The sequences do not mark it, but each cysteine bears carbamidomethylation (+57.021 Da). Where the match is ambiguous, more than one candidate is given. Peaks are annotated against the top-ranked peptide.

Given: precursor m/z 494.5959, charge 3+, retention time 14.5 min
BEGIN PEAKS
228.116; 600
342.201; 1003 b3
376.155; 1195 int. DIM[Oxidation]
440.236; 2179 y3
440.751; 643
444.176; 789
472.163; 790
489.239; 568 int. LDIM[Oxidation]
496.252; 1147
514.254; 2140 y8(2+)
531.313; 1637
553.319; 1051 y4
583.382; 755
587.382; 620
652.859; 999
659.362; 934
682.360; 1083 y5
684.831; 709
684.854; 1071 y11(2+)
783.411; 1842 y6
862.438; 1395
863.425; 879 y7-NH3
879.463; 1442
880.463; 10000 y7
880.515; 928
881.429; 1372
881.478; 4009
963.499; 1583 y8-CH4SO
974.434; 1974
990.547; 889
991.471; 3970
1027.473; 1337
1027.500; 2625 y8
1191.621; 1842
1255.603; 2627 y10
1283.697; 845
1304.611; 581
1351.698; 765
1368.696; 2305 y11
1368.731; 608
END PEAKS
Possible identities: {"ILDIM[Oxidation]PTEIHQR": "almost certain"}
Modified residues: oxidation on M5; Error: -3.3 ppm; Explained intensity: 50%; Source protein: Fructose-1,6-bisphosphatase, chloroplastic (Os03g0267300, O64422); Organism: Oryza sativa; Order not fixed by the main ion series: H10-R12

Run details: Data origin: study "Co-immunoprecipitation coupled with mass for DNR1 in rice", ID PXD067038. Source organism: Oryza sativa. Anti-Flag co-immunoprecipitation from ZH11/pAct::DNR1-Flag rice extract, 3xFlag peptide elution, SDS-PAGE, in-gel trypsin digestion; nanoLC (UltiMate 3000) Q-Exactive HF-X DDA, Mascot search. Sample details: strain: Zhonghua 11; genotype: pAct::DNR1-Flag transgenic; treatment: anti-Flag co-immunoprecipitation of DNR1-Flag; extract: anti-Flag immunoprecipitate, gel band. Protease for the digest: trypsin. Fragment ions were generated by CID.